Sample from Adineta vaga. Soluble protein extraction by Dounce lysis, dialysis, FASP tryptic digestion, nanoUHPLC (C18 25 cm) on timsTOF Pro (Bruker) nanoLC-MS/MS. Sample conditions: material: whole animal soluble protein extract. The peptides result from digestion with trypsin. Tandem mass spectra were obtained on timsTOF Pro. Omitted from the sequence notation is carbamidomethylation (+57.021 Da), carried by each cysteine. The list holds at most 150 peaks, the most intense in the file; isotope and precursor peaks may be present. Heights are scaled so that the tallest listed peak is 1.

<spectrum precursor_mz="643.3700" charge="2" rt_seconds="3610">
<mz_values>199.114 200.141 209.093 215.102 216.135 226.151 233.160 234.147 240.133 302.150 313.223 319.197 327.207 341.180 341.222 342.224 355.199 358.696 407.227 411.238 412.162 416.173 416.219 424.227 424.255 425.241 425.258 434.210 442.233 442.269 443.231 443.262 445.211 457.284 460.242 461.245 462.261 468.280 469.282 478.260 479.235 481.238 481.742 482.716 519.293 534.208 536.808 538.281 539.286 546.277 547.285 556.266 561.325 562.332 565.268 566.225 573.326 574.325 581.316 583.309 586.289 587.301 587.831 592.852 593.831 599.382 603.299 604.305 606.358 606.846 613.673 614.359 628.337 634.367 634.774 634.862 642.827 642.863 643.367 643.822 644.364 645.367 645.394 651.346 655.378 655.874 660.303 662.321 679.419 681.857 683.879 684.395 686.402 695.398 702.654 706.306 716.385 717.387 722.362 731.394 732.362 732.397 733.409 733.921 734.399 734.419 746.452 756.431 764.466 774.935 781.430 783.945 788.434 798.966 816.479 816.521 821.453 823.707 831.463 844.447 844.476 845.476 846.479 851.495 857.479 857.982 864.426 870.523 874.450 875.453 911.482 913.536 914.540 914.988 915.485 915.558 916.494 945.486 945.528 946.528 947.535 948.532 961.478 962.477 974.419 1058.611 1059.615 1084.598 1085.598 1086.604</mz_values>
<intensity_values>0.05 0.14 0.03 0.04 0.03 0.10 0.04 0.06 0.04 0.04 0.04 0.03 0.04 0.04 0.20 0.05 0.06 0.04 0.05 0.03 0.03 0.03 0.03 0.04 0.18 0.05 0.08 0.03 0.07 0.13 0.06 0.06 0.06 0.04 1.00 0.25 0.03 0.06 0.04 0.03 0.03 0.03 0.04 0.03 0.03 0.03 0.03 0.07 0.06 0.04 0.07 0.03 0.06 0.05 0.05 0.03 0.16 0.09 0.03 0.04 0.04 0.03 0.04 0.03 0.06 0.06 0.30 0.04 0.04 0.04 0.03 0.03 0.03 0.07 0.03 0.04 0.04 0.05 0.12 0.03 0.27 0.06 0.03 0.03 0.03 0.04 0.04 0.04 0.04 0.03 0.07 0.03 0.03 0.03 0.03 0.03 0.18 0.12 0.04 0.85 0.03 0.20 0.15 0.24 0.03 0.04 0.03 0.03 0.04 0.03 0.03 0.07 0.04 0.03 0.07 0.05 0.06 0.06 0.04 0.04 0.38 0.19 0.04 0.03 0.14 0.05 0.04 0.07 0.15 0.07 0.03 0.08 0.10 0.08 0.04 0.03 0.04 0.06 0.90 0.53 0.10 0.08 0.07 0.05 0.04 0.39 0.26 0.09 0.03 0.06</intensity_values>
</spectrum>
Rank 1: NLITLSALPESK
Match confidence: confident
Close rivals: n/a
Mods: none
Precursor mass error: -2.7 ppm
Explained intensity: 49%
Cleavages seen: 7 of 11
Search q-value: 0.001
Order not shown by the fragments: N1-L2, S6-A7, P9-E10, S11-K12
Fragment assignments: 234.147: y2 +SK, 460.242: y4 +PE, 573.326: y5 +L, 731.394: y7 +SA, 844.476: y8 +L, 945.528: y9 +T, 1058.611: y10 +I, 341.222: b3 +NLI, 442.269: b4 +T, 216.135: y2-H2O, 442.233: y4-H2O, 424.255: b4-H2O, 425.241: b4-NH3, 200.141: a2, 313.223: a3, 634.367: precursor-H2O++, 342.224: b3 isotope, 425.258: b4-H2O isotope, 461.245: y4 isotope, 574.325: y5 isotope, 732.397: y7 isotope, 845.476: y8 isotope, 846.479: y8 2nd isotope, 946.528: y9 isotope, 947.535: y9 2nd isotope, 948.532: y9 3rd isotope, 1059.615: y10 isotope